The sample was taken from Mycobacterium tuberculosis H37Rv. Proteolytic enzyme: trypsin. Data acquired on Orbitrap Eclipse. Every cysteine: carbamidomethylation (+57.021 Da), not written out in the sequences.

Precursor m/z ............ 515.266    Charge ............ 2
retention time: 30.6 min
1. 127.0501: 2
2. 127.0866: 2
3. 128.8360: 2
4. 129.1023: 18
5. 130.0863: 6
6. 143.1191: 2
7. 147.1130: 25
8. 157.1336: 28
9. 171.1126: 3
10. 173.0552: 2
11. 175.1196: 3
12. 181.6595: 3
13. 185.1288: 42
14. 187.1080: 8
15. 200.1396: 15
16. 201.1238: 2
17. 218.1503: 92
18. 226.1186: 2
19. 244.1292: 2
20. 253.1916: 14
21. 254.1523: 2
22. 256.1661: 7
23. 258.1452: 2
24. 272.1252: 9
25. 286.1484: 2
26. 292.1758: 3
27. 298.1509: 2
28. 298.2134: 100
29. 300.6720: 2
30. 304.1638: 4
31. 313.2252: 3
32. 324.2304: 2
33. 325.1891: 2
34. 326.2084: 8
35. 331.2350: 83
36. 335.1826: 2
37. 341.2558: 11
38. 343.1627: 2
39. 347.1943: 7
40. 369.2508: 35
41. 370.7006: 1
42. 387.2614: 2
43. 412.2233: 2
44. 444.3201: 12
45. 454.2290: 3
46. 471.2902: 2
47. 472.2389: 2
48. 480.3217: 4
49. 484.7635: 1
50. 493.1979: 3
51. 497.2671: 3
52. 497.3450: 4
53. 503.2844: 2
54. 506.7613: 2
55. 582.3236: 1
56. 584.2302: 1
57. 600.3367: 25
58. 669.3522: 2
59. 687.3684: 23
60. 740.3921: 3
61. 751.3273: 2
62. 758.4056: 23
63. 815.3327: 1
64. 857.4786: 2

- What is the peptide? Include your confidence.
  {"GDVASPGVAEK": "firm, 99%"}

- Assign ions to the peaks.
  147.1130,y1
347.1943,y3
503.2844,y5
600.3367,y6
300.6720,y6++
687.3684,y7
758.4056,y8
857.4786,y9
173.0552,b2
272.1252,b3
343.1627,b4
129.1023,y1-H2O
130.0863,y1-NH3
258.1452,y2-H2O
582.3236,y6-H2O
669.3522,y7-H2O
335.1826,y7-H2O++
740.3921,y8-H2O
370.7006,y8-H2O++
244.1292,a3
254.1523,PGV internal
325.1891,PGVA internal
454.2290,PGVAE internal

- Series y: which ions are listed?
  y1, y3, y5, y6, y7, y8 and y9.

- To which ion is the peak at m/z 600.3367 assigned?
  m/z 600.3367 represents y6, namely the last 6 residues (PGVAEK), charge 1+.

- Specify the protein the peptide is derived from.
  Phenolphthiocerol/phthiocerol polyketide synthase subunit D (ppsD, P9WQE3), residues 1496 to 1506.

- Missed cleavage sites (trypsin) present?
  No, none.